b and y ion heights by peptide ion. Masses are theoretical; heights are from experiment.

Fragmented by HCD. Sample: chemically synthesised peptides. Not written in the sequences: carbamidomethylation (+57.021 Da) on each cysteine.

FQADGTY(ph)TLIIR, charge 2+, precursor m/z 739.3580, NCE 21
175.119/200 = y1
276.134/780 = b2
288.203/140 = y2
347.171/300 = b3
401.287/50 = y3
462.198/310 = b4
519.220/30 = b5
601.794/110 = y10++
620.267/30 = b6
665.824/90 = y11++
858.448/80 = y6
959.496/30 = y7
1016.518/420 = y8
1077.429/40 = b9
1131.545/350 = y9
1190.513/30 = b10
1202.582/1000 = y10

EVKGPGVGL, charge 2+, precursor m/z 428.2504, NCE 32
132.102/740 = y1
189.123/1000 = y2
229.118/20 = b2
288.192/20 = y3
414.235/30 = b4
442.266/90 = y5
499.287/60 = y6
568.309/60 = b6
627.382/350 = y7
667.377/40 = b7
724.399/50 = b8
726.451/20 = y8

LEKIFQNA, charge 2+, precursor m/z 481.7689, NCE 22
204.098/690 = y2
243.134/810 = b2
332.156/270 = y3
371.229/150 = b3
437.245/440 = b7++
479.225/280 = y4
484.313/280 = b4
592.309/150 = y5
631.381/270 = b5
720.404/1000 = y6
759.440/730 = b6
849.446/440 = y7

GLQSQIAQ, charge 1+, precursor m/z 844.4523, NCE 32
147.076/280 = y1
171.113/420 = b2
218.114/300 = y2
299.171/1000 = b3
331.198/180 = y3
386.203/630 = b4
459.256/100 = y4
514.262/580 = b5
627.346/410 = b6
698.383/130 = b7